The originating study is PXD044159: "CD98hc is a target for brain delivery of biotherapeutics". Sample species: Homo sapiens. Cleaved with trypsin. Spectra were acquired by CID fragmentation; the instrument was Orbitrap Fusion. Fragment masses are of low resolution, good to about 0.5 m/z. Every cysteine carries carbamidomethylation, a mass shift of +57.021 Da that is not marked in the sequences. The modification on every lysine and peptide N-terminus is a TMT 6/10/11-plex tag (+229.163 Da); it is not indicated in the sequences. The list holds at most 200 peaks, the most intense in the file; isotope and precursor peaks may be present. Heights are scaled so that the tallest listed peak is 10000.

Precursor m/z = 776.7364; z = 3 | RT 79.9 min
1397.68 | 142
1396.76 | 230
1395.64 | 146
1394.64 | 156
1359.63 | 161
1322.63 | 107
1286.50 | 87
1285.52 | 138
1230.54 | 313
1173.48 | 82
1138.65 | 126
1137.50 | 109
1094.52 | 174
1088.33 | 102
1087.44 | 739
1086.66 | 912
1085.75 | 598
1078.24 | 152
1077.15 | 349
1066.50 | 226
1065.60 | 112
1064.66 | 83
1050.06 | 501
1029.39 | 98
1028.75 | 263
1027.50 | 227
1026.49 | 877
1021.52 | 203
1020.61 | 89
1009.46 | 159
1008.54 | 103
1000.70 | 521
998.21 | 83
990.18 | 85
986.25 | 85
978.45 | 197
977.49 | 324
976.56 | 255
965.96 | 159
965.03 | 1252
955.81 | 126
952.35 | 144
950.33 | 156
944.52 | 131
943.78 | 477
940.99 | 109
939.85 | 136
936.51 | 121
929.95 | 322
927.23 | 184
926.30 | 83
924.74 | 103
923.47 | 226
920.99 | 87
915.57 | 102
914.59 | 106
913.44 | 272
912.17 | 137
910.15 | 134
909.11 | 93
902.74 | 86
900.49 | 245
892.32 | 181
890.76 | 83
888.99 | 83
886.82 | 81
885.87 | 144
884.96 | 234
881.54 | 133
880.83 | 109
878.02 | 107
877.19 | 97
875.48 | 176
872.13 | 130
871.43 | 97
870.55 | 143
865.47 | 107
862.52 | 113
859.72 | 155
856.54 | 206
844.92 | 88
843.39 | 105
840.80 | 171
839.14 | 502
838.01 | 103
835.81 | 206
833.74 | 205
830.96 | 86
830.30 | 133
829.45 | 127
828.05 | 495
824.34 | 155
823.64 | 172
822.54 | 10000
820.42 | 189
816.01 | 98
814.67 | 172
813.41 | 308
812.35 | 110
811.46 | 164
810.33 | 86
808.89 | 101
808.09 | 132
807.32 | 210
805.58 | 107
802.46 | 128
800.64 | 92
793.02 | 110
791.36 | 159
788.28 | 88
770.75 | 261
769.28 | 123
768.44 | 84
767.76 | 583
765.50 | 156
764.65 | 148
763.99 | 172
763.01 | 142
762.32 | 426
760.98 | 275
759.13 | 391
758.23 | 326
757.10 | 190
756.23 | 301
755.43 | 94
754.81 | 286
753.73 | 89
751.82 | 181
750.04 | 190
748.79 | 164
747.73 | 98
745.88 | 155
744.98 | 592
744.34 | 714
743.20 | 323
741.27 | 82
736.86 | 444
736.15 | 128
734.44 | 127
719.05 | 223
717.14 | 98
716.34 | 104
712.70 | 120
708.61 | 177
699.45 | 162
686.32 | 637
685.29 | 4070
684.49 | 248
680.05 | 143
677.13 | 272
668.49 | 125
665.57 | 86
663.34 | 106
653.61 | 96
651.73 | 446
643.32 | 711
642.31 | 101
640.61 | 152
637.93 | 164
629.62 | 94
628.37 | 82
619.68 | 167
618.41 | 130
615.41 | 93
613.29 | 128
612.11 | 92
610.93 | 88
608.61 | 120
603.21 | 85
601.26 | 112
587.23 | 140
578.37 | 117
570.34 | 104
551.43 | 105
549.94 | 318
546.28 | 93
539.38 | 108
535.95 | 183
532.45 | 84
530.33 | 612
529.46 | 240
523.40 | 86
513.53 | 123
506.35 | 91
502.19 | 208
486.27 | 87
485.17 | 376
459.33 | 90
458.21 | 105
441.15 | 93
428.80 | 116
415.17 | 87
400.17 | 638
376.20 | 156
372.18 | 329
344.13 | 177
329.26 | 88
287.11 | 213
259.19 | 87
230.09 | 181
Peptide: GLP(ox)GDAGREGFP(ox)GPP(ox)GFIGPR (possible, 60%); GLP(ox)GDAGREGFP(ox)GP(ox)PGFIGPR (unlikely, 15%); something else (unlikely, 25%)
Localization is not certain.
Labelled peaks for the leading candidate:
m/z 822.54: y16^2+
m/z 685.29: b5
m/z 965.03: y19^2+
m/z 1026.49: y10
m/z 400.17: b2
m/z 686.32: b5 iso1
m/z 1000.70: b18^2+
m/z 651.73: b11^2+
m/z 736.86: b13^2+
m/z 372.18: a2
m/z 758.23: y14^2+
m/z 1230.54: y12
m/z 756.23: b6
m/z 913.44: y9
m/z 1027.50: y10 iso1
m/z 287.11: b1
m/z 856.54: y8
m/z 1021.52: y20^2+
m/z 757.10: b6 iso1
m/z 914.59: y9 iso1